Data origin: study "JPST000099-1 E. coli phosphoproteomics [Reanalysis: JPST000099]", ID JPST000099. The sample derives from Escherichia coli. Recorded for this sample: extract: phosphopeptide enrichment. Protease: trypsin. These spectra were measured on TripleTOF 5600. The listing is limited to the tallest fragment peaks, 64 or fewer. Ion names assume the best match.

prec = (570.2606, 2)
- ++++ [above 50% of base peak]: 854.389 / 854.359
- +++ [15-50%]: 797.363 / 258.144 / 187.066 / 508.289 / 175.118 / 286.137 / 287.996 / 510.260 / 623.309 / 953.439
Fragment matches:
| m/z | ion |
|---|---|
| 175.12 | y1 +R |
| 508.29 | y4 +SFV |
| 623.31 | y5 +D |
| 797.36 | y7 +CA |
| 854.39 | y8 +G |
| 953.44 | y9 +V |
| 286.14 | b3 +DAV |
| 258.14 | a3 |
ID: DAVGCADSFVR
Confidence: 0.99
Modifications: none
Formula: C47H74N14O17S
Share of listed intensity explained: 65%
Bond coverage: 6 of 10
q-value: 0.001
Source protein: Uncharacterized protein YgaM (ygaM, P0ADQ9)
Location: 73-83
Residues whose order the peaks leave open: D1-A2, C5-A6, S8-V10